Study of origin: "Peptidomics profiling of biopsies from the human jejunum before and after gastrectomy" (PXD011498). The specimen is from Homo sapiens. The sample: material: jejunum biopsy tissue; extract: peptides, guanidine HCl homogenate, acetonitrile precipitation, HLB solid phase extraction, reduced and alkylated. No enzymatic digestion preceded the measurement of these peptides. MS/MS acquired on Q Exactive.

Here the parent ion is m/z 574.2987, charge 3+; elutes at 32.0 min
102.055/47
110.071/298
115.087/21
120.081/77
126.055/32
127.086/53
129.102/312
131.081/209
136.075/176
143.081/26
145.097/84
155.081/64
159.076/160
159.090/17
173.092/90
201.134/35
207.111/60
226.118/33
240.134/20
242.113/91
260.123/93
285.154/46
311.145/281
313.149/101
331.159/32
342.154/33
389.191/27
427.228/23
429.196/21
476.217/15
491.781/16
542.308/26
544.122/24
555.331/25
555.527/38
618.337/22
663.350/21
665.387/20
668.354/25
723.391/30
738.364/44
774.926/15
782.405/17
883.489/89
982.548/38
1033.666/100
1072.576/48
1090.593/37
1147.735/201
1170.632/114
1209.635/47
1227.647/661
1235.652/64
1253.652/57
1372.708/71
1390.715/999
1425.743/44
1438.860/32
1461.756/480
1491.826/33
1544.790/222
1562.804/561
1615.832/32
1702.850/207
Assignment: SATAYGSTVSKRVAWH
Conf.: confident
PTMs: none
Formula: C76H117N23O23
Share of listed intensity explained: 68%
Cleavages seen: 10 of 15
Protein: Apolipoprotein B-100 (APOB, P04114)
Position in protein: 1153-1168
Measured neutral mass: 1719.874 Da
Order not fixed by the main ion series: S1-A2, S10-K11, R12-A14, W15-H16
Ion assignments: immonium H 110.071; a2 131.081; immonium Y 136.075; AT-CO internal 145.097; AT-H2O internal 155.081; b2 159.076; immonium W 159.090; AT internal 173.092; b3-H2O 242.113; b3 260.123; b4-H2O 313.149; b4 331.159; y2 342.154; b5-H2O 476.217; y8^2 491.781; y9^2 542.308; y5 668.354; y7 883.489; y8 982.548; y10 1170.632; y11 1227.647; y12-H2O 1372.708; y12 1390.715; y13 1461.756; y14-H2O 1544.790; y14 1562.804; y15-H2O 1615.832